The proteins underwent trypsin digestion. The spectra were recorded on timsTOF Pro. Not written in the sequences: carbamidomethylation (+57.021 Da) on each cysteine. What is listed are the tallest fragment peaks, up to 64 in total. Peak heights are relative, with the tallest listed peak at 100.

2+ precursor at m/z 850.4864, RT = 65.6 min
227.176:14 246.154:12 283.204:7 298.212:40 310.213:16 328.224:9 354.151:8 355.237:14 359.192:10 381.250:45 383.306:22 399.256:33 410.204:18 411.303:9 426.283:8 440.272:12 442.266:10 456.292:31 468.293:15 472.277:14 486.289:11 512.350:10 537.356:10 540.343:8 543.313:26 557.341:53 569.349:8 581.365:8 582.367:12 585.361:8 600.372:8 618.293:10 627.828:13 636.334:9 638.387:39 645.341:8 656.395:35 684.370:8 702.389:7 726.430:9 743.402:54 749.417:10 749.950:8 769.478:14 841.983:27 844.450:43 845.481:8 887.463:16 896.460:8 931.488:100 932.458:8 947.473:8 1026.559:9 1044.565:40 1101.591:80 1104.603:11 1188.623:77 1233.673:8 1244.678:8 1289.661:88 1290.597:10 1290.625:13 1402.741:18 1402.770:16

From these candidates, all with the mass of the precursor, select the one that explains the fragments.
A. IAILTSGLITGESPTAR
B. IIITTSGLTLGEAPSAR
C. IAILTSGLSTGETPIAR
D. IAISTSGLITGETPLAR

Answer: C
b and y ions matched to peaks: 13 for A, 2 for B, 18 for C and 9 for D.

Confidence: 98%
Assigned peaks: 227.176 [internal-IL]; 246.154 [y2]; 298.212 [b3]; 310.213 [internal-ILT-H2O]; 328.224 [internal-ILT]; 359.192 [internal-LTSG]; 411.303 [b4]; 456.292 [y4]; 512.350 [b5]; 557.341 [y5]; 581.365 [b6-H2O]; 636.334 [y13-H2O++]; 638.387 [b7-H2O]; 645.341 [y13++]; 656.395 [b7]; 743.402 [y7]; 749.417 [y15-H2O++]; 769.478 [b8]; 841.983 [prec-NH3++]; 844.450 [y8]; 931.488 [y9]; 1026.559 [y10-H2O]; 1044.565 [y10]; 1101.591 [y11]; 1188.623 [y12]; 1244.678 [b13]; 1289.661 [y13]; 1402.741 [y14]